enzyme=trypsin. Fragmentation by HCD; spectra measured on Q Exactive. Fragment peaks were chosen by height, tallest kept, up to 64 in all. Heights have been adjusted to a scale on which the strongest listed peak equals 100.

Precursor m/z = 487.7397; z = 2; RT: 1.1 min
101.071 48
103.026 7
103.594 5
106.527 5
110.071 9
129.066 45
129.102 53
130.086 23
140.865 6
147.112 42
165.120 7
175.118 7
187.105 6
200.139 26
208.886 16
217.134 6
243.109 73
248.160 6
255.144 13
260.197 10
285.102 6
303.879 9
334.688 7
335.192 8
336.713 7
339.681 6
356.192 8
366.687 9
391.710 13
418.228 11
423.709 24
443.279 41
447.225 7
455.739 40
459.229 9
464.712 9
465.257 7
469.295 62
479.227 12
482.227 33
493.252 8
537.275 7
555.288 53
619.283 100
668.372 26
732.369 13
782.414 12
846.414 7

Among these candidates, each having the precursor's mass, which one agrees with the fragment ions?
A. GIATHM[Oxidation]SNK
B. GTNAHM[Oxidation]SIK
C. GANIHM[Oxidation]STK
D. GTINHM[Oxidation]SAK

Result: C, GANIHM[Oxidation]STK.

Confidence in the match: near certain
Peaks accounted for: y1 147.112, y2 248.160, y3 335.192, y4 482.227, y5 619.283, y6 732.369, y6²⁺ 366.687, y7 846.414, y7²⁺ 423.709, y8²⁺ 459.229, b2 129.066, b3 243.109, b4 356.192, b5 493.252, y1-H2O 129.102, y1-NH3 130.086, y4-CH4SO 418.228, y5-CH4SO 555.288, y6-CH4SO 668.372, y6-CH4SO²⁺ 334.688, y7-CH4SO 782.414, y7-CH4SO²⁺ 391.710, a2 101.071, a5 465.257, precursor-CH4SO²⁺ 455.739, precursor-NH3²⁺ 479.227, int HM[Oxidation] 285.102, Imm-H 110.071